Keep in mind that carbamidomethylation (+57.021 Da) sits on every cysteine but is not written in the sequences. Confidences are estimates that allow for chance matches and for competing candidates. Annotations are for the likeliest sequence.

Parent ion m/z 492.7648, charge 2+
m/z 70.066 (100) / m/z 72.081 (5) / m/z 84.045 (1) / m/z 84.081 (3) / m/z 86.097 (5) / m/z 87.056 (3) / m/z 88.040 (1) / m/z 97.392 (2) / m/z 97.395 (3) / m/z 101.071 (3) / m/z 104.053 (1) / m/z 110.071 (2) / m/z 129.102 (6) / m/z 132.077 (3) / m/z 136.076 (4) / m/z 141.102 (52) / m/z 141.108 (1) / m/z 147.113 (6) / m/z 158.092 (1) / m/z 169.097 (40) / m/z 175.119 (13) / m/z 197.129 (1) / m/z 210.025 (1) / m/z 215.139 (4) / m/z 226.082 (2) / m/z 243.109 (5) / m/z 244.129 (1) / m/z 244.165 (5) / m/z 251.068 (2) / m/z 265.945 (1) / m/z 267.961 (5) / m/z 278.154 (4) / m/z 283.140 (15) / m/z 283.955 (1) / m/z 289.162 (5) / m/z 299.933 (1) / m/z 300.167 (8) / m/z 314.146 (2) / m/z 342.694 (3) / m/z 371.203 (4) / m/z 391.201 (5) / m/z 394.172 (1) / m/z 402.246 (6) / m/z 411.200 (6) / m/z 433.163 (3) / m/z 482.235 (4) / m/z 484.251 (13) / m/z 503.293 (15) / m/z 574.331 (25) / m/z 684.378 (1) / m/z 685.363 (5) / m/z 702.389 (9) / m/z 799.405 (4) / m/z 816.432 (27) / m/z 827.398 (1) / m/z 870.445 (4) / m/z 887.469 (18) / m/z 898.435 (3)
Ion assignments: 175.12 y1 +R | 289.16 y2 +N | 402.25 y3 +L | 503.29 y4 +T | 574.33 y5 +A | 702.39 y6 +Q | 816.43 y7 +N | 887.47 y8 +A | 169.10 b2 +PA | 283.14 b3 +N | 411.20 b4 +Q | 482.24 b5 +A | 158.09 y1-NH3 | 684.38 y6-H2O | 685.36 y6-NH3 | 342.69 y6-H2O++ | 799.41 y7-NH3 | 870.45 y8-NH3 | 394.17 b4-NH3 | 141.10 a2 | 484.25 precursor-NH3++ | 197.13 TL-H2O internal | 215.14 TL internal | 243.11 NQ internal | 314.15 ANQ internal | 70.07 immonium P | 84.05 immonium Q-NH3 | 86.10 immonium L/I | 87.06 immonium N | 101.07 immonium Q
Candidate sequences:
  PANQATLNR (prob. 99%)
Calculated monoisotopic mass: 983.5148 Da
Mass error: +0.2 ppm
Explained intensity: 82%
Bonds covered: 8 of 8
Protein match: CAP N-terminal domain-containing protein (PLOB_00022104, A0ABN8NKZ2)
Protein's organism: Porites lobata
Peptide ends: one end was not made by the enzyme

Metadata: The material is from Porites lobata. Recorded for this sample: material: coral fragment; extract: host S9 post-mitochondrial protein fraction, tryptic digest. Digestion of the proteins employed trypsin. Spectra were acquired by HCD fragmentation; the instrument was Q Exactive.